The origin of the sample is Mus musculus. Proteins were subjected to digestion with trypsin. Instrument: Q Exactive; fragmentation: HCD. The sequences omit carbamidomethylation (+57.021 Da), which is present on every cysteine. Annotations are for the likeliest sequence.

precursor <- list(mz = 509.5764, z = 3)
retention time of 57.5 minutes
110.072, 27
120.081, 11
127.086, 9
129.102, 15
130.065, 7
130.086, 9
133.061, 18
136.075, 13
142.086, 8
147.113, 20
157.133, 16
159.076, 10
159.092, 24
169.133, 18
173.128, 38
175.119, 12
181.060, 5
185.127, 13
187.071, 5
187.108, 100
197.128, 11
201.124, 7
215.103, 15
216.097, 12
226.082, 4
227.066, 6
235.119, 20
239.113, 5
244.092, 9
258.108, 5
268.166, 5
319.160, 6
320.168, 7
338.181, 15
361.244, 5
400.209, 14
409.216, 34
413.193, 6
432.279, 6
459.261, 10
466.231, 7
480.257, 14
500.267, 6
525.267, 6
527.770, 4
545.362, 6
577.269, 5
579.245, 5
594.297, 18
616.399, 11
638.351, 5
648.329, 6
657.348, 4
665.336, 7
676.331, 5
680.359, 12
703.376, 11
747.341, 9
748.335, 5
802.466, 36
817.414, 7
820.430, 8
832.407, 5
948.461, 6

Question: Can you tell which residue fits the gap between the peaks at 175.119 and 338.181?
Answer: For a gap of 163.062, the match is tyrosine (Y), with residue mass 163.063.

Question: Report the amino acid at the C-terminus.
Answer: Arginine, written R.

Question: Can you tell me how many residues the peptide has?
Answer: It contains 13 residues.

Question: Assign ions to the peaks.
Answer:
y1 +R: 175.119
y2 +Y: 338.181
y3 +A: 409.216
y4 +A: 480.257
y5 +N: 594.297
y8 +PAW: 948.461
y9^2 +T: 525.267
b2 +DQ: 244.092
b5 +PHT: 579.245
b7 +PA: 747.341
y2-H2O: 320.168
y5-NH3: 577.269
y8-NH3^2: 466.231
b2-H2O: 226.082
b2-NH3: 227.066
a2: 216.097
H immonium: 110.072
Y immonium: 136.075
W immonium: 159.092

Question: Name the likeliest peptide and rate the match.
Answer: DQPHTPAWNAAYR 0.99